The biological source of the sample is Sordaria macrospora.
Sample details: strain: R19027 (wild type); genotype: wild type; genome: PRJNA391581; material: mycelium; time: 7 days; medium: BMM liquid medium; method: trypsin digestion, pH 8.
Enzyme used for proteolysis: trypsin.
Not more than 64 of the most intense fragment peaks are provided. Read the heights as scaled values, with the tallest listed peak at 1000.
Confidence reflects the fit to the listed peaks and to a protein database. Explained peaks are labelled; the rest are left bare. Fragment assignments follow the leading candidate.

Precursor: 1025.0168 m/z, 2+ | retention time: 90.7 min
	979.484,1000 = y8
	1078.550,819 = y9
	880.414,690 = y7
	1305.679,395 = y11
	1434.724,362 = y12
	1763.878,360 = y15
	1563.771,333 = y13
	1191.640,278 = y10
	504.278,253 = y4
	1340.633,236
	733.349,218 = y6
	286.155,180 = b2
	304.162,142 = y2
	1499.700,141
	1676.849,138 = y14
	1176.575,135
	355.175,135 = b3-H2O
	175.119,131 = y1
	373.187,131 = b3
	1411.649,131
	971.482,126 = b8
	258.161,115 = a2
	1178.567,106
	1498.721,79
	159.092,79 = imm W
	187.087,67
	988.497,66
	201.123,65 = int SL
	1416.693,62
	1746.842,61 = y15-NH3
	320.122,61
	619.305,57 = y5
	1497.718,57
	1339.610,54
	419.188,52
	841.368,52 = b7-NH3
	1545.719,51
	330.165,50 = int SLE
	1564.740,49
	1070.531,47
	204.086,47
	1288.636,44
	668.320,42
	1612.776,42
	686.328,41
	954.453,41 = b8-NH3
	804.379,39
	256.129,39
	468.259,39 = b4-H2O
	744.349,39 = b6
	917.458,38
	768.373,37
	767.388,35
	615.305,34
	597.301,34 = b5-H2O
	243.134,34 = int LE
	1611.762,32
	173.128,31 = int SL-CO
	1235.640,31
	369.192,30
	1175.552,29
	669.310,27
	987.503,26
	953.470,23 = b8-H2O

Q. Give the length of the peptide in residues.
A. Length: 17 residues.

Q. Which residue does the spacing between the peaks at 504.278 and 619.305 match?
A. They sit 115.027 apart, and that matches aspartate (D) (residue mass 115.027).

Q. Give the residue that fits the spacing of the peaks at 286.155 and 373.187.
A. The step is 87.032; serine (S) has residue mass 87.032 and matches it.

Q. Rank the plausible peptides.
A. VWSLEENLVVFNDSLER (prob. 0.99)

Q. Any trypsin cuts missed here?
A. No site was missed.

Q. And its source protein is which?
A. Ubiquitin-activating enzyme E1-like (SMACR_07257, A0A8S8ZMW9), residues 329 to 345.